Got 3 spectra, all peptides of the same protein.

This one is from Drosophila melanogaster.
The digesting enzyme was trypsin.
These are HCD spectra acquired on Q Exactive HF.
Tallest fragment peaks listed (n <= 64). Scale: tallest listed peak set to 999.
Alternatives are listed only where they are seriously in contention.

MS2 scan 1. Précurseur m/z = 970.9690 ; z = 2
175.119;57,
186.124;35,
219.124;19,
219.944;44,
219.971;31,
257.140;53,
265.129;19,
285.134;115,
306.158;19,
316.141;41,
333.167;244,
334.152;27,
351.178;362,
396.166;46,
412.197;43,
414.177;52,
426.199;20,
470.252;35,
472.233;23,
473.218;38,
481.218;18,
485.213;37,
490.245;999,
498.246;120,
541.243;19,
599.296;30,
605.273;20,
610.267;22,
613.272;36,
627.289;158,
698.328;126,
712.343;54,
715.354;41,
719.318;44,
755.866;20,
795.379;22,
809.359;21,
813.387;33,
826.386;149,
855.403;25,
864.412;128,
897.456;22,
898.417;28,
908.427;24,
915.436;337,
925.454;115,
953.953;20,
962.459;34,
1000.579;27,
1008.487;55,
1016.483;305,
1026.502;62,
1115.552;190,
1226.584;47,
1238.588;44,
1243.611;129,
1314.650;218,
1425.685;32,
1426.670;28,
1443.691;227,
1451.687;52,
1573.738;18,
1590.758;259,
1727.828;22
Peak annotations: 175.119 (y1), 186.124 (a2), 257.140 (int(HF-CO)), 285.134 (int(HF)), 306.158 (y2), 333.167 (b3-H2O), 334.152 (b3-NH3), 351.178 (b3), 396.166 (int(HFE-H2O)), 414.177 (int(HFE)), 426.199 (int(PVND)), 470.252 (a4), 472.233 (y4-H2O), 473.218 (y4-NH3), 481.218 (b4-NH3), 485.213 (int(HFEA)), 490.245 (y4), 498.246 (b4), 599.296 (a5), 605.273 (y5), 610.267 (b5-NH3), 627.289 (b5), 698.328 (b6), 719.318 (y6), 809.359 (b7-NH3), 826.386 (b7), 855.403 (y15-H2O(2+)), 864.412 (y15(2+)), 897.456 (a8), 898.417 (y8-NH3), 908.427 (b8-NH3), 915.436 (y8), 925.454 (b8), 962.459 (p-NH3(2+)), 1008.487 (b9-H2O), 1016.483 (y9), 1026.502 (b9), 1115.552 (y10), 1226.584 (y11-NH3), 1243.611 (y11), 1314.650 (y12), 1425.685 (y13-H2O), 1426.670 (y13-NH3), 1443.691 (y13), 1451.687 (b13), 1573.738 (y14-NH3), 1590.758 (y14), 1727.828 (y15)
Top candidate: NVHFEAQVTPVNDPSMR
Estimated confidence: very high, 99%

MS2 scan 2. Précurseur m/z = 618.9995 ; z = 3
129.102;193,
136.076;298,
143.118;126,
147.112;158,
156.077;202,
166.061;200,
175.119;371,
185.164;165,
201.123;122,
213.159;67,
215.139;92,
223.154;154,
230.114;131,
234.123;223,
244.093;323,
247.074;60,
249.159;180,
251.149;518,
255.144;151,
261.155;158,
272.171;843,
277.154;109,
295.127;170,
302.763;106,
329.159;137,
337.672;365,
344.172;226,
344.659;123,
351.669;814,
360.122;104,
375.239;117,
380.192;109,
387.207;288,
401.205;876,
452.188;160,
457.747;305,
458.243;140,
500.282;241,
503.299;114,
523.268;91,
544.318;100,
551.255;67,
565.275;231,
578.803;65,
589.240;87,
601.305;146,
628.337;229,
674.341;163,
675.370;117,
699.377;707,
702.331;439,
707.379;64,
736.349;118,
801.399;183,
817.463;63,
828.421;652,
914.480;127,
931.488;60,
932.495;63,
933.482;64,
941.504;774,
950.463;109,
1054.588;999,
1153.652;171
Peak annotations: 175.119 (y1), 185.164 (int(VL-CO)), 213.159 (int(VL)), 223.154 (a2), 251.149 (b2), 255.144 (y2-NH3), 272.171 (y2), 351.669 (b6(2+)), 380.192 (b3), 401.205 (b7(2+)), 452.188 (int(HEGQ)), 457.747 (b8(2+)), 500.282 (y4), 565.275 (b5), 578.803 (b10(2+)), 628.337 (y5), 699.377 (y6), 702.331 (b6), 801.399 (b7), 828.421 (y7), 914.480 (b8), 941.504 (y8), 1054.588 (y9), 1153.652 (y10)
Top candidate: LHEGQHVLLEAQVEPR
Estimated confidence: very high, 99%

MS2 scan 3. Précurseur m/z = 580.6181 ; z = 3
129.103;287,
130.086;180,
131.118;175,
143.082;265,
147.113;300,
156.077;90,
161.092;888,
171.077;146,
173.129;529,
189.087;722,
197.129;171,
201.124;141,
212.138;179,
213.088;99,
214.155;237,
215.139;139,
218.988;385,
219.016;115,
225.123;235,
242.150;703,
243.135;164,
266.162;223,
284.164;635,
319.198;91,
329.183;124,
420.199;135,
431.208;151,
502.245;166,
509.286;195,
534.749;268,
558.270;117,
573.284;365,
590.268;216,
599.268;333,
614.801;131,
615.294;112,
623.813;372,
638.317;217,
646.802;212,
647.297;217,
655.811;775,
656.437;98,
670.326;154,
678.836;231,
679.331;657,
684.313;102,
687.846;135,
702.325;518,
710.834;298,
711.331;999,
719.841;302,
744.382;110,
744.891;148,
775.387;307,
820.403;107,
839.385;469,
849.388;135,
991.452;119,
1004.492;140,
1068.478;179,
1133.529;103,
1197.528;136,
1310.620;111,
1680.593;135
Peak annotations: 129.103 (y1-H2O), 130.086 (y1-NH3), 143.082 (int(AA)), 147.113 (y1), 161.092 (a2), 171.077 (b2-H2O), 173.129 (int(SI-CO)), 189.087 (b2), 201.124 (int(SI)), 214.155 (int(IQ-CO)), 215.139 (int(LE-CO)), 225.123 (int(LE-H2O)), 242.150 (int(IQ)), 243.135 (int(LE)), 266.162 (y2-H2O), 284.164 (b3-H2O), 329.183 (int(SIQ)), 420.199 (y7(2+)), 431.208 (y3), 502.245 (y4), 509.286 (y5-CH4SO), 534.749 (y9(2+)), 573.284 (y5), 590.268 (y10-H2O(2+)), 599.268 (y10(2+)), 623.813 (y11-CH4SO(2+)), 647.297 (y11-NH3(2+)), 655.811 (y11(2+)), 684.313 (y6-H2O), 687.846 (y12-CH4SO(2+)), 702.325 (y6), 710.834 (y12-H2O(2+)), 711.331 (y12-NH3(2+)), 719.841 (y12(2+)), 775.387 (y7-CH4SO), 839.385 (y7), 1004.492 (y9-CH4SO), 1133.529 (y10-CH4SO), 1197.528 (y10), 1310.620 (y11)
Top candidate: TSIQLETQHEAAM(+15.99)HK
Estimated confidence: very high, 99%

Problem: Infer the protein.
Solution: Titin (sls, Q9I7U4).